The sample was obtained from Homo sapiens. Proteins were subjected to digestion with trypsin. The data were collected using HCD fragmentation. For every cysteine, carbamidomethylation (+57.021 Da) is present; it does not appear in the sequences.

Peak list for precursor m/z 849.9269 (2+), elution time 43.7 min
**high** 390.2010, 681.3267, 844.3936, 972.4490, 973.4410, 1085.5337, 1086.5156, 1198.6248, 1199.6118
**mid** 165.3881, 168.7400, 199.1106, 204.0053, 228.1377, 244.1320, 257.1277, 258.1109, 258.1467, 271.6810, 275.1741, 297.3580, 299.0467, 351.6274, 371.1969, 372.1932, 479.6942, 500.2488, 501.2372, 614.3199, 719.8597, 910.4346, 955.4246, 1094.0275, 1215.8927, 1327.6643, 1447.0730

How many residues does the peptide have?
Its length is 14 residues.

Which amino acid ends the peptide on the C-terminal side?
Lysine, written K.

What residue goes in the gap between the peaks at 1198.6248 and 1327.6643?
Gap: 129.0395 | Match: glutamine (Q) with deamidation | Residue mass: 129.0426

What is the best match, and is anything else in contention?
SGVQQ(+0.98)LIQYYQDQK (confidence 0.98)

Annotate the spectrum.
228.1377: int VQ, 244.1320: b3, 258.1109: int QQ(+0.98), 258.1467: y2-17, 275.1741: y2, 371.1969: int QQ(+0.98)L, 372.1932: b4, 390.2010: y3, 500.2488: y4-18, 501.2372: b5, 614.3199: b6, 681.3267: y5, 719.8597: y11-17^2, 844.3936: y6, 955.4246: y7-17, 972.4490: y7, 1085.5337: y8, 1198.6248: y9, 1327.6643: y10

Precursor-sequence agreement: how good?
+7.8 ppm, based on a calculated m/z of 849.9203.